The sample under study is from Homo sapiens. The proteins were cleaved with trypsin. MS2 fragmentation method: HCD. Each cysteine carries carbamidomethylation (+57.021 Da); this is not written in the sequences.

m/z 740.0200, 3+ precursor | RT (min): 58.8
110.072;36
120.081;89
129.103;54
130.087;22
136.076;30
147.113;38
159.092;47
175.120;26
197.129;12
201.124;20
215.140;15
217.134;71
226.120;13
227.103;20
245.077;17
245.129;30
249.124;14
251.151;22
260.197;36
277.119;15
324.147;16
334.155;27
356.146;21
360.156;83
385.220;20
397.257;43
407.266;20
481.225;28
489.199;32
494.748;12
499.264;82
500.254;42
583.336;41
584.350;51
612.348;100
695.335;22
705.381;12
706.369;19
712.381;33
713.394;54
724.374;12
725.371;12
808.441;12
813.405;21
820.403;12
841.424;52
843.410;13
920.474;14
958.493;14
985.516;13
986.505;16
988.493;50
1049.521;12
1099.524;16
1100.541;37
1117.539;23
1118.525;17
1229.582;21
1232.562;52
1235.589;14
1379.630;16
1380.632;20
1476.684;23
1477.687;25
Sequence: RVENIEPFDEFEEWHLK via the M+1 peak
Estimated confidence: probable, 90%
Chemical formula: C102H145N25O31
Cleavages seen: 14 of 16
Protein: tRNA wybutosine-synthesizing protein 4 (LCMT2, O60294)
Measured neutral mass: 2217.038 Da (M+1 peak)
Order not fixed by the main ion series: R1-E3
Annotated peaks: 612.348: b5, 120.081: F immonium, 360.156: internal-PFD, 499.264: b4, 217.134: internal-PF-CO, 129.103: y1-H2O, 1232.562: y9, 841.424: y6, 584.350: a5, 988.493: y7, 159.092: W immonium, 397.257: y3, 583.336: y4, 147.113: y1, 1100.541: b9, 110.072: H immonium, 260.197: y2, 712.381: y5, 489.199: internal-EPFD, 245.129: internal-PF, 1477.687: y11+i, 1476.684: y11, 1117.539: y8, 130.087: y1-NH3, 251.151: internal-HL, 1229.582: b10, 1380.632: y10+i, 227.103: internal-EP, 385.220: b3, 245.077: internal-DE, 324.147: internal-WH, 1379.630: y10, 1099.524: y8-H2O, 277.119: internal-EF, 249.124: internal-EF-CO, 985.516: b8, 494.748: y7²⁺